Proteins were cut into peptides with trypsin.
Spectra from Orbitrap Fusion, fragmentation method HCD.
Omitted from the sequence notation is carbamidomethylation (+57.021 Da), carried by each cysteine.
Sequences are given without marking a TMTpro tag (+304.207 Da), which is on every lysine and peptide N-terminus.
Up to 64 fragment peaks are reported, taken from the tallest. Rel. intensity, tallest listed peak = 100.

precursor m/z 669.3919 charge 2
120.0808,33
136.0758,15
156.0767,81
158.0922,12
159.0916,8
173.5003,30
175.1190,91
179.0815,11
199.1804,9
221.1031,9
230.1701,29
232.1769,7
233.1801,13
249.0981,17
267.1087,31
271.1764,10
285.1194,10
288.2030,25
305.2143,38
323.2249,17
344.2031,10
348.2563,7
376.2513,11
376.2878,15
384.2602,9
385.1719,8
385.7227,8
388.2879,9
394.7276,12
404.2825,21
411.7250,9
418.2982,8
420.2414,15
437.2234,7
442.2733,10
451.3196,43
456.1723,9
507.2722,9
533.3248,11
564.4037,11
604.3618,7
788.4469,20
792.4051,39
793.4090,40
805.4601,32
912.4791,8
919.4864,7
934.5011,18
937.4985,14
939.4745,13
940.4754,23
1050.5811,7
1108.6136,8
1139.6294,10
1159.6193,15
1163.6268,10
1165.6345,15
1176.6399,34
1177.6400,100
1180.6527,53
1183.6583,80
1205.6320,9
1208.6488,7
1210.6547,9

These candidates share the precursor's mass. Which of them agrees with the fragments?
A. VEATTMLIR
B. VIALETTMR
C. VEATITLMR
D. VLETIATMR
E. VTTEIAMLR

The answer is A. A count of matched b and y ions gives 9 for A, 3 for B, 6 for C, 3 for D and 5 for E.

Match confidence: almost certain
Fragment assignments: 175.1190 y(1); 288.2030 y(2); 805.4601 y(7); 934.5011 y(8); 404.2825 b(1); 533.3248 b(2); 604.3618 b(3); 937.4985 b(6); 1050.5811 b(7); 158.0922 y(1)-NH3; 271.1764 y(2)-NH3; 384.2602 y(3)-NH3; 788.4469 b(5)-H2O; 919.4864 b(6)-H2O; 376.2878 a(1); 305.2143 tag ion